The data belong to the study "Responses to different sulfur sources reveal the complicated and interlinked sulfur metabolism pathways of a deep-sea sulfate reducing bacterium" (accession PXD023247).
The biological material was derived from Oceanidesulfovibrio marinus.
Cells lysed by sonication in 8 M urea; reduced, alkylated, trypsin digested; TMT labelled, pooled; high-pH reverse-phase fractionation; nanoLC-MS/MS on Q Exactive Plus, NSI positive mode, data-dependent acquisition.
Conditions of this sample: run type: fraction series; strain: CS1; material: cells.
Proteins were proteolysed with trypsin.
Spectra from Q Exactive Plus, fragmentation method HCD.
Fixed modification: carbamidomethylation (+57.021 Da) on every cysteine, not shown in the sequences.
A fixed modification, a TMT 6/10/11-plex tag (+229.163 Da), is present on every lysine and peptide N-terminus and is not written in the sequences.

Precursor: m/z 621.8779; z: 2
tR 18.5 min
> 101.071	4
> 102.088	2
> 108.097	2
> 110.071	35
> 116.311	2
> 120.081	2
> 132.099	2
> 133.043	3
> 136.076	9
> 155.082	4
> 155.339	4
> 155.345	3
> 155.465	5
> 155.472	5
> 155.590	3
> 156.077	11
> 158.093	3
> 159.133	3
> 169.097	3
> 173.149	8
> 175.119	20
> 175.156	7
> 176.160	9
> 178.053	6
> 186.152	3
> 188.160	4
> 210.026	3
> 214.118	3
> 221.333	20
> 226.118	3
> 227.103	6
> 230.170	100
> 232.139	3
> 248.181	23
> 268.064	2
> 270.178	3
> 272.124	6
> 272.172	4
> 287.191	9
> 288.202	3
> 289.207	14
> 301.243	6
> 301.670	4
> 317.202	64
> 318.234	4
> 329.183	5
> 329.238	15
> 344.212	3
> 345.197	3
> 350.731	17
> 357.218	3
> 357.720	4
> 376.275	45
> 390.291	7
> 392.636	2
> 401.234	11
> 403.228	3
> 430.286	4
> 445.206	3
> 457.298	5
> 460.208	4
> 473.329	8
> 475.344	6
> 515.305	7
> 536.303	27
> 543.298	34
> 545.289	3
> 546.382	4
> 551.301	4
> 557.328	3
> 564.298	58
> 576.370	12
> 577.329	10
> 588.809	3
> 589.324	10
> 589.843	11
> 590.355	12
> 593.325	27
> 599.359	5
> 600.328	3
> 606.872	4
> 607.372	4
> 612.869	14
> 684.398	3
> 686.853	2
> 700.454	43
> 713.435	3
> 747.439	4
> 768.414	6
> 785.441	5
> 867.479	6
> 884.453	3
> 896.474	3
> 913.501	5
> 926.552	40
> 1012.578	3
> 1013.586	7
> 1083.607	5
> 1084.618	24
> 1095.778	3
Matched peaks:
376.28,y1
475.34,y2
546.38,y3
700.45,y5
350.73,y5^2+
926.55,y7
317.20,b1
543.30,b3
768.41,b6
867.48,b7
289.21,a1
515.31,a3
612.87,p-H2O^2+
226.12,internal PGA
230.17,tag ion
Possible sequences:
1) SPEPGAVK, probability 90%
PTMs: only the fixed ones; Calculated mass: 1241.7385 Da; Precursor error: +2.2 ppm; Intensity explained: 40%; Bond coverage: 5 of 7; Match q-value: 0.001; From protein: Glycosyltransferase (E8L03_19415, A0ABX6NML0); Protein positions: 14-21